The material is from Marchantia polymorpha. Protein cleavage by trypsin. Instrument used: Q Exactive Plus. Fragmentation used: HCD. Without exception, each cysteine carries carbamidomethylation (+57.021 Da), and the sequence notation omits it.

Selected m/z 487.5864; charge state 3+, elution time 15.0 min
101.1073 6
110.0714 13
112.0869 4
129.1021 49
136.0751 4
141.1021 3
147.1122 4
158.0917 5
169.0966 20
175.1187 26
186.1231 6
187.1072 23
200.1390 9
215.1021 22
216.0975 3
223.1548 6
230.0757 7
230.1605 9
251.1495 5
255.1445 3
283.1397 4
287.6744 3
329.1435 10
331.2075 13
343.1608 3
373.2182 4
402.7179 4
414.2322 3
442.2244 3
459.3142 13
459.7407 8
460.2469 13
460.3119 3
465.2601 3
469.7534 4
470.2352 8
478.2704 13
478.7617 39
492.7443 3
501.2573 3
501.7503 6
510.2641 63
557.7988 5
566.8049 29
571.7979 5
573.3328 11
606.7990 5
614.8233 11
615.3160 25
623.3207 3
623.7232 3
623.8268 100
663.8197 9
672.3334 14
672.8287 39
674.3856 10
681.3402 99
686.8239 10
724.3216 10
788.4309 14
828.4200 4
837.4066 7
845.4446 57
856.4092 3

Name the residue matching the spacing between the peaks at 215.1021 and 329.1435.
Between the peaks lies a gap of 114.0414, matching asparagine (N), for which the residue mass is 114.0429.

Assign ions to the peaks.
175.12: y1, 459.31: y3, 230.16: y3^2+, 287.67: y4^2+, 402.72: y6^2+, 459.74: y7^2+, 510.26: y8^2+, 566.80: y9^2+, 623.83: y10^2+, 681.34: y11^2+, 215.10: b2, 329.14: b3, 442.22: b4, 158.09: y1-NH3, 501.26: y8-H2O^2+, 501.75: y8-NH3^2+, 557.80: y9-H2O^2+, 614.82: y10-H2O^2+, 615.32: y10-NH3^2+, 672.33: y11-H2O^2+, 672.83: y11-NH3^2+, 187.11: a2, 414.23: a4, 216.10: internal TN, 230.08: internal DN, 343.16: internal DNL, 101.11: imm. K, 112.09: imm. R-NH3

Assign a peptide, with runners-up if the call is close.
VDNLTNTEDKRR
Chance of being right: 99%
Likely co-fragmented peptide: KGNTLEGVR, charge 2, m/z 487.27; its peaks: 186.12: b2, 331.21: y3, 460.25: y4, 573.33: y5, 674.39: y6, 845.44: y8